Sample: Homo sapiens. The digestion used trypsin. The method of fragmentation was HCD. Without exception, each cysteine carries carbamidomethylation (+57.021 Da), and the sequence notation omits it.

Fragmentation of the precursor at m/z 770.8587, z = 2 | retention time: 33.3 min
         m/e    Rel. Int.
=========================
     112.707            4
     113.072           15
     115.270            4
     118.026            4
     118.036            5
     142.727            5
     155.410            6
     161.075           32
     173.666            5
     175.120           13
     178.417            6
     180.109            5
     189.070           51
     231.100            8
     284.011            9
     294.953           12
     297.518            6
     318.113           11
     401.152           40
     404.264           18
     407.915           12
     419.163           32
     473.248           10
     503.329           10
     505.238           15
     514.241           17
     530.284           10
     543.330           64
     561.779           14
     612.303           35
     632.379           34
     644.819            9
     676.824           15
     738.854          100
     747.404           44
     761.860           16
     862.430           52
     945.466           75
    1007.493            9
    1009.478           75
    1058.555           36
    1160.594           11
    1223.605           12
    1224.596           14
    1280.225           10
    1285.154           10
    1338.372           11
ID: GMETIM[Oxidation]DDEVTKR, 0.99
Modified residues: oxidation on M6 | Elemental formula: C61H105N17O25S2 | Theoretical neutral mass: 1539.6909 Da | Share of listed intensity explained: 66% | Protein: Glycerol-3-phosphate acyltransferase 4 (GPAT4, Q86UL3) | Location: 122-134 | Measured neutral mass: 1539.703 Da | Order taken from the database: G1-M2, T11-K12
Peak identities:
161.075	a2
175.120	y1
189.070	b2
231.100	internal ET
318.113	b3
401.152	b4-H2O
404.264	y3
419.163	b4
503.329	y4
505.238	y8²⁺
514.241	b5-H2O
561.779	y9²⁺
612.303	y10²⁺
632.379	y5
676.824	y11²⁺
738.854	parent-CH4SO²⁺
747.404	y6
862.430	y7
945.466	y8-CH4SO
1058.555	y9-CH4SO
1223.605	y10